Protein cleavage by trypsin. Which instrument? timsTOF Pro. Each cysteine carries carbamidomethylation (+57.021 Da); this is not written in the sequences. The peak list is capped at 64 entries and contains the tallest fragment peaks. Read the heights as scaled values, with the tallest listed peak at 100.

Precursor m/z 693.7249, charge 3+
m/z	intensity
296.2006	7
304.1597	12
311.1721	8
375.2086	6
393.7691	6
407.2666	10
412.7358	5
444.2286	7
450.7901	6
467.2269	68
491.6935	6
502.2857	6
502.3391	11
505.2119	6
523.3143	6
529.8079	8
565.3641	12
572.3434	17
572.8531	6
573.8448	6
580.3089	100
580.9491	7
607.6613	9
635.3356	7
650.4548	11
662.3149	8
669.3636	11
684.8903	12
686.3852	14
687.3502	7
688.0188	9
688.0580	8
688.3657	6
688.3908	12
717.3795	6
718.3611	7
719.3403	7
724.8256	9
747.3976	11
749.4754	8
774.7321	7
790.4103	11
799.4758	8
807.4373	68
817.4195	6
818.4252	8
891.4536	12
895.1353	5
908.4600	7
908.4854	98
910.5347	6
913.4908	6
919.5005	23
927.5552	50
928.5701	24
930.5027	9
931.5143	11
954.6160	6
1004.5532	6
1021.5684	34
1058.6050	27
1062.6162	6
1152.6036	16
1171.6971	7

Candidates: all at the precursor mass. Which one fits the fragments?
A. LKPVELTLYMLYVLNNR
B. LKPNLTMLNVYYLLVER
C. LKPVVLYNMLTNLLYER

C fits best.

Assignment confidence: very high, 99%
Peaks accounted for: 304.1597: y2 | 407.2666: b7 2+ | 467.2269: y3 | 502.2857: y8-H2O 2+ | 529.8079: b9 2+ | 572.3434: internal PVVLY | 580.3089: y4 | 650.4548: b6 | 684.8903: b12-H2O 2+ | 686.3852: internal PVVLYN | 688.0580: prec-NH3 3+ | 688.3908: prec-NH3 3+ isotope | 790.4103: y6-NH3 | 807.4373: y6 | 891.4536: y7-NH3 | 908.4854: y7 | 910.5347: b8-NH3 | 919.5005: y15 2+ | 927.5552: b8 | 1004.5532: y8-NH3 | 1021.5684: y8 | 1058.6050: b9 | 1152.6036: y9 | 1171.6971: b10